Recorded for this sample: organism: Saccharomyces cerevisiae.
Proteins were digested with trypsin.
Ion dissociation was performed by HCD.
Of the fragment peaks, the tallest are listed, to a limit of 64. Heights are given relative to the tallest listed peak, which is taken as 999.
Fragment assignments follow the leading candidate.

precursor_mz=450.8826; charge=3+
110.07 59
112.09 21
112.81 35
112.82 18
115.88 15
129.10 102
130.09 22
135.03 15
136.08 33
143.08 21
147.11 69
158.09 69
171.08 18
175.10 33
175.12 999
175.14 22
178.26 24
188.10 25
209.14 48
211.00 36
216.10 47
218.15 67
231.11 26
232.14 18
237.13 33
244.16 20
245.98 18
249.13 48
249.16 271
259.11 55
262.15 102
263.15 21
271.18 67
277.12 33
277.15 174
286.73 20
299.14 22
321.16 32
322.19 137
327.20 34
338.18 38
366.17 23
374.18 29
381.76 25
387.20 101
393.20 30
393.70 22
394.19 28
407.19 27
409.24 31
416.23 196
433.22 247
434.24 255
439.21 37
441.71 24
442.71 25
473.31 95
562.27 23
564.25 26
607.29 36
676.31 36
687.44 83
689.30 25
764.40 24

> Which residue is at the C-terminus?
Residue: arginine (R).

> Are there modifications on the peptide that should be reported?
None.

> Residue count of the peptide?
12 residues long.

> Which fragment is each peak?
| m/z | ion |
|---|---|
| 175.12 | y1 |
| 262.15 | y2 |
| 158.09 | y1-NH3 |
| 110.07 | immonium H |
| 209.14 | a2 |
| 216.10 | y4-NH3++ |
| 338.18 | b6++ |
| 439.21 | b4 |
| 676.31 | y6 |
| 607.29 | y11++ |
| 237.13 | b2 |
| 407.19 | y7++ |
| 112.09 | immonium R-NH3 |

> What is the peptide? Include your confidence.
{"HVAMVHNNADSR": "very high"}

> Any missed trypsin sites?
No site was missed.

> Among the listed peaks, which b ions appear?
b2, b4 and b6.

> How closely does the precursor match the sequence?
The calculated value is m/z 450.8826, and the resulting error is +0.1 ppm.

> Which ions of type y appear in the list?
y1, y2, y6, y7 and y11.